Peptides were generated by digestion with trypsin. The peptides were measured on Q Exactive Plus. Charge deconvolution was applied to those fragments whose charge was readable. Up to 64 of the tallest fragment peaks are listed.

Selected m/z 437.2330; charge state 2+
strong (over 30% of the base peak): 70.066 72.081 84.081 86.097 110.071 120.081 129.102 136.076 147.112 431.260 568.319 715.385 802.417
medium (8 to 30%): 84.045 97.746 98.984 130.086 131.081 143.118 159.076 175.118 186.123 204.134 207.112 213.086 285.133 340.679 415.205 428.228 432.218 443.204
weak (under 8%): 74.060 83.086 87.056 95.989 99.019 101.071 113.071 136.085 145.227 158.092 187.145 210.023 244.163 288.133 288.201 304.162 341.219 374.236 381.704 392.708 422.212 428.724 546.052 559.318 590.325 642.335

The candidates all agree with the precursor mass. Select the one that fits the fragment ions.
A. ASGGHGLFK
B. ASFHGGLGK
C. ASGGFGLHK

ASFHGGLGK, option B.

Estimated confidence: very high
Fragment matches: 84.081: Imm-K-NH3 | 86.097: Imm-L/I | 110.071: Imm-H | 120.081: Imm-F | 129.102: y1-H2O+ | 130.086: y1-NH3+ | 131.081: a2+ | 147.112: y1+ | 159.076: b2+ | 186.123: y2-H2O+ | 204.134: y2+ | 285.133: int. FH | 288.133: b3-H2O+ | 374.236: y4+ | 392.708: y8-H2O++ | 415.205: a4+ | 428.228: precursor-H2O++ | 428.724: precursor-NH3++ | 431.260: y5+ | 443.204: b4+ | 568.319: y6+ | 715.385: y7+ | 802.417: y8+